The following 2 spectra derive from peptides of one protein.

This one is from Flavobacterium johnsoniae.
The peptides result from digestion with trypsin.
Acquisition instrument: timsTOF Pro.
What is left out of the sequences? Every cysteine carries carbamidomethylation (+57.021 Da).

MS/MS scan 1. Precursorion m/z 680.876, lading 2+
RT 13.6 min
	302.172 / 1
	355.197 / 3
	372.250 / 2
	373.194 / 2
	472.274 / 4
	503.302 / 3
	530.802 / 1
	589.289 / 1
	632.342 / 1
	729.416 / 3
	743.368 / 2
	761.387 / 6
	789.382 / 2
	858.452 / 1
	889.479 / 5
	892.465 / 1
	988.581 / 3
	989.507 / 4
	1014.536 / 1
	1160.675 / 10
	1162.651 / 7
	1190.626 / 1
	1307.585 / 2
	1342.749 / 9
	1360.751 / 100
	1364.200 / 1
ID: TVTAVKEEMPKK [99%]
Ion assignments:
	302.172 / 1 "b3"
	355.197 / 3 "b4-H2O"
	372.250 / 2 "unassigned"
	373.194 / 2 "unassigned"
	472.274 / 4 "b5"
	503.302 / 3 "y4"
	530.802 / 1 "unassigned"
	589.289 / 1 "unassigned"
	632.342 / 1 "y5"
	729.416 / 3 "b7"
	743.368 / 2 "y6-H2O"
	761.387 / 6 "y6"
	789.382 / 2 "unassigned"
	858.452 / 1 "b8"
	889.479 / 5 "y7"
	892.465 / 1 "unassigned"
	988.581 / 3 "unassigned"
	989.507 / 4 "b9"
	1014.536 / 1 "unassigned"
	1160.675 / 10 "unassigned"
	1162.651 / 7 "unassigned"
	1190.626 / 1 "unassigned"
	1307.585 / 2 "unassigned"
	1342.749 / 9 "unassigned"
	1360.751 / 100 "parent"
	1364.200 / 1 "unassigned"

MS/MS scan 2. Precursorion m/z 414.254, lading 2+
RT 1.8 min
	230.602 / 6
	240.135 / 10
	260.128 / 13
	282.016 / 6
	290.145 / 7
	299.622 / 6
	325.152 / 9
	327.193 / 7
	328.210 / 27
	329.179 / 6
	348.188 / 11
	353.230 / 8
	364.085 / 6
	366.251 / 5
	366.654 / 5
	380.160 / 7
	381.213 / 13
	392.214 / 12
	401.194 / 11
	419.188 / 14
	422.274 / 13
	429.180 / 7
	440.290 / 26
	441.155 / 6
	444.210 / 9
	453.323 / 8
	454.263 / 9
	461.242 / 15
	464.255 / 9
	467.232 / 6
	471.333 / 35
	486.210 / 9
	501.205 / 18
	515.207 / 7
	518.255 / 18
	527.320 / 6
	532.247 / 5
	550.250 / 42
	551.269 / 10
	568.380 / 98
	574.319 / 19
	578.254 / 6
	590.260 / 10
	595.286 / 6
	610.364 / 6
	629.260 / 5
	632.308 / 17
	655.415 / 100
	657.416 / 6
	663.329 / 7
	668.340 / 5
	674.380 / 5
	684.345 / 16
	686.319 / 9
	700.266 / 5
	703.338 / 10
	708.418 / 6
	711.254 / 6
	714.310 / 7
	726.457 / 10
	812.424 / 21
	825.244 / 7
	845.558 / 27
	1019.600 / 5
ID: TASPPVKK [99%]
Ion assignments:
	230.602 / 6 "unassigned"
	240.135 / 10 "unassigned"
	260.128 / 13 "b3"
	282.016 / 6 "unassigned"
	290.145 / 7 "unassigned"
	299.622 / 6 "unassigned"
	325.152 / 9 "unassigned"
	327.193 / 7 "unassigned"
	328.210 / 27 "y6++"
	329.179 / 6 "unassigned"
	348.188 / 11 "unassigned"
	353.230 / 8 "unassigned"
	364.085 / 6 "unassigned"
	366.251 / 5 "unassigned"
	366.654 / 5 "unassigned"
	380.160 / 7 "unassigned"
	381.213 / 13 "int SPPV"
	392.214 / 12 "unassigned"
	401.194 / 11 "unassigned"
	419.188 / 14 "unassigned"
	422.274 / 13 "unassigned"
	429.180 / 7 "unassigned"
	440.290 / 26 "unassigned"
	441.155 / 6 "unassigned"
	444.210 / 9 "unassigned"
	453.323 / 8 "y4-H2O"
	454.263 / 9 "unassigned"
	461.242 / 15 "unassigned"
	464.255 / 9 "unassigned"
	467.232 / 6 "unassigned"
	471.333 / 35 "y4"
	486.210 / 9 "unassigned"
	501.205 / 18 "unassigned"
	515.207 / 7 "unassigned"
	518.255 / 18 "unassigned"
	527.320 / 6 "unassigned"
	532.247 / 5 "unassigned"
	550.250 / 42 "unassigned"
	551.269 / 10 "unassigned"
	568.380 / 98 "y5"
	574.319 / 19 "unassigned"
	578.254 / 6 "unassigned"
	590.260 / 10 "unassigned"
	595.286 / 6 "unassigned"
	610.364 / 6 "unassigned"
	629.260 / 5 "unassigned"
	632.308 / 17 "unassigned"
	655.415 / 100 "y6"
	657.416 / 6 "unassigned"
	663.329 / 7 "unassigned"
	668.340 / 5 "unassigned"
	674.380 / 5 "unassigned"
	684.345 / 16 "unassigned"
	686.319 / 9 "unassigned"
	700.266 / 5 "unassigned"
	703.338 / 10 "unassigned"
	708.418 / 6 "unassigned"
	711.254 / 6 "unassigned"
	714.310 / 7 "unassigned"
	726.457 / 10 "y7"
	812.424 / 21 "unassigned"
	825.244 / 7 "unassigned"
	845.558 / 27 "unassigned"
	1019.600 / 5 "unassigned"

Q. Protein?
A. Multicopper oxidase, type 3 (Fjoh_3078, A5FFC4).

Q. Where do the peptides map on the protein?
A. TVTAVKEEMPKK (81-92), TASPPVKK (116-123).

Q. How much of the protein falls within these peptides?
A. The coverage comes to 20 of 871 residues, or 2%.